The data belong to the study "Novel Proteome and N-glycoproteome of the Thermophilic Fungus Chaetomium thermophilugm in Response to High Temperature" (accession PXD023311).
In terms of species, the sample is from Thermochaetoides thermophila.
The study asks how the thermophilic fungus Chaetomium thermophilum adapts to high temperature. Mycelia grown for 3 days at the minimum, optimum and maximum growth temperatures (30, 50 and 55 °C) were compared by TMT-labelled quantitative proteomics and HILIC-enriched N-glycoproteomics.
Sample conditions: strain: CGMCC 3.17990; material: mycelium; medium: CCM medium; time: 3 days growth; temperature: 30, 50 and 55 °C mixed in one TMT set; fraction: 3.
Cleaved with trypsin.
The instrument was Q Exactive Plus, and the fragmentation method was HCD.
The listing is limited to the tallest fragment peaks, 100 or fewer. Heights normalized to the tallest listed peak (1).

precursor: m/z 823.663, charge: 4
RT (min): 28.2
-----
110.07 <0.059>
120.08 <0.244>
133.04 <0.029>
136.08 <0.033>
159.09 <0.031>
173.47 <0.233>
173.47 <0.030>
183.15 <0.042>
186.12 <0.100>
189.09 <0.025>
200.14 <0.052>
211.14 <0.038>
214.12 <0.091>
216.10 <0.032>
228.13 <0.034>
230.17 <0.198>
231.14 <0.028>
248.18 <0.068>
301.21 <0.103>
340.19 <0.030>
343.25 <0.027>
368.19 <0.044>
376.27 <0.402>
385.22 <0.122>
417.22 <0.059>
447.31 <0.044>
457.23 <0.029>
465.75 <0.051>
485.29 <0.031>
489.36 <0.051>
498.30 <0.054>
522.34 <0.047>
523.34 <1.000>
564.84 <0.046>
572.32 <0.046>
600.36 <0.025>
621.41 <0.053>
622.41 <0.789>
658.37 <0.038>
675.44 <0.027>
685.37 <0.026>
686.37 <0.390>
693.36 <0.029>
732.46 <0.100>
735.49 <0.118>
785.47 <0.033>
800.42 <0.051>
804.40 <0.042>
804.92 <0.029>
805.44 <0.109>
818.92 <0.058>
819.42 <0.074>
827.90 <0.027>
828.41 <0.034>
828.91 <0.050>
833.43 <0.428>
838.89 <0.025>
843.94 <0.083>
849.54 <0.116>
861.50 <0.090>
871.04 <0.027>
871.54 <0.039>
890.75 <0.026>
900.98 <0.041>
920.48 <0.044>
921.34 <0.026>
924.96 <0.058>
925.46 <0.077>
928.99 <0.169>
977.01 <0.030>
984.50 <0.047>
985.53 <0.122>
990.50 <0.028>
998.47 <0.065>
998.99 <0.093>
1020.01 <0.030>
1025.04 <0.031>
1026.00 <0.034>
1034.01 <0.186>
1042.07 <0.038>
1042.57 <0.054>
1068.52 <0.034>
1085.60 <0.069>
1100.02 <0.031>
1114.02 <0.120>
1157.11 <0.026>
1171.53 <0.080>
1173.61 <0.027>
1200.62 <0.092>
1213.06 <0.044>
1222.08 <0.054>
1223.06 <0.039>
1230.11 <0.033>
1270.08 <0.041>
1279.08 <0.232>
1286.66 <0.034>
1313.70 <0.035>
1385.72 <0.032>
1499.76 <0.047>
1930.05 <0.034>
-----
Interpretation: (+229.16)-APSSNFPIENVNHPDFAC(+57.02)N(+0.98)TNIVFK(+229.16)
Confidence in the match: 0.95
PTMs: a TMT 6/10/11-plex tag on the N-terminus, carbamidomethylation on C18, deamidation on N19 and a TMT 6/10/11-plex tag on K25
Calculated mass: 3290.6436 Da
Cleavages seen: 18 of 24
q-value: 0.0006
Source protein: lytic cellulose monooxygenase (C4-dehydrogenating) (CTHT_0000930, G0RYX6)
Residues: 37-61
Taxon: Chaetomium thermophilum
Labelled peaks:
110.07	immonium H
120.08	immonium F
133.04	immonium C(cam)
183.15	internal PI-CO
186.12	internal NV-CO
200.14	internal NI-CO
211.14	internal PI
214.12	internal NV
216.10	internal TN
228.13	internal NI
230.17	whole tag
301.21	b1
340.19	internal PIE
376.27	y1
485.29	b3
523.34	y2
572.32	b4
622.41	y3
658.37	a5
686.37	b5
735.49	y4
805.44	a6
818.92	b13^2+
819.42	b13^2+ iso1
828.41	y12^2+
828.91	y12^2+ iso1
833.43	b6
849.54	y5
924.96	b15^2+
925.46	b15^2+ iso1
1034.01	b17^2+
1114.02	b18^2+
1171.53	b19^2+
1213.06	b20-H2O^2+
1230.11	y19^2+
1270.08	b21-H2O^2+
1279.08	b21^2+
1286.66	b10
1385.72	b11
1499.76	b12